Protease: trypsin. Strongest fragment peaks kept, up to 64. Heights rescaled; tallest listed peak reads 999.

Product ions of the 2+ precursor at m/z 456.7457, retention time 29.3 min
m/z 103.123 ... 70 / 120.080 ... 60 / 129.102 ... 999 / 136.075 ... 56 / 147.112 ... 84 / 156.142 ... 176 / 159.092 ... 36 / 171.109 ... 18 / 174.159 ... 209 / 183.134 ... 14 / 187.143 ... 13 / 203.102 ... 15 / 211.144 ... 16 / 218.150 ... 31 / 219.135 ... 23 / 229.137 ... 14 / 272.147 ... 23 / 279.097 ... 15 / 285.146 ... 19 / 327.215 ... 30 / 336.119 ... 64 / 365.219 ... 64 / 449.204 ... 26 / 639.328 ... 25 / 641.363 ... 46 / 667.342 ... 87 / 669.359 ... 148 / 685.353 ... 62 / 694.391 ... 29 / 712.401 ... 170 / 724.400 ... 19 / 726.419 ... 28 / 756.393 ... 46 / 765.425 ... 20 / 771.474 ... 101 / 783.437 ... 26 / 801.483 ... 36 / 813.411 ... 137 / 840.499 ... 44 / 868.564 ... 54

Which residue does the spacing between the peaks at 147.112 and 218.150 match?
The peaks are 71.038 apart, matching alanine (A) with residue mass 71.037.

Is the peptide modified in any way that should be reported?
None to report.

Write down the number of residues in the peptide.
Number of residues: 8.

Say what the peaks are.
  147.112 y1 +K
  218.150 y2 +A
  365.219 y3 +F
  641.363 y5 +YL
  756.393 y6 +D
  813.411 y7 +G
  129.102 a2
  279.097 int(DY)
  336.119 int(GDY)
  449.204 int(GDYL)
  120.080 F immonium
  136.075 Y immonium

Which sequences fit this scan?
* VGDYLFAK [99%]

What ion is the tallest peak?
m/z 129.102 = a2; the first 2 residues (VG), charge 1+, minus CO.

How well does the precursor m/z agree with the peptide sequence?
Calculated m/z 456.7449 implies an error of +1.7 ppm.

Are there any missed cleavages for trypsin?
None.

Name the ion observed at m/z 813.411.
The signal at m/z 813.411 is annotated y7: the last 7 residues (GDYLFAK), charge 1+.